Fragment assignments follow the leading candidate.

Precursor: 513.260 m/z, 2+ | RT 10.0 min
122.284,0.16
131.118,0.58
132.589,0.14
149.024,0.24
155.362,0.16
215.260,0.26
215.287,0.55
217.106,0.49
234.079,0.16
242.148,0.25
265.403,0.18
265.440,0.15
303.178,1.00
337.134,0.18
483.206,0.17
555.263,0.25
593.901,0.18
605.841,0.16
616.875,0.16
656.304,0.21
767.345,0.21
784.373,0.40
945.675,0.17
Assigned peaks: 303.178 -> y2 +QR; 555.263 -> y4 +HD; 656.304 -> y5 +T; 784.373 -> y6 +Q; 242.148 -> b2 +LQ; 767.345 -> y6-NH3
Rank 1: LQQTHDQR
Estimated confidence: 0.99
Runners-up: none close
Modified residues: none; Formula: C41H68N16O15; Backbone bonds with an ion: 4 of 7; Measured neutral mass: 1024.505 Da; Order not fixed by the main ion series: L1-Q2, H5-D6, Q7-R8

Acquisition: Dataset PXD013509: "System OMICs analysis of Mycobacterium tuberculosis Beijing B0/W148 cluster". Material from Mycobacterium tuberculosis was analysed. The digest was prepared with trypsin. Which instrument? Q Exactive.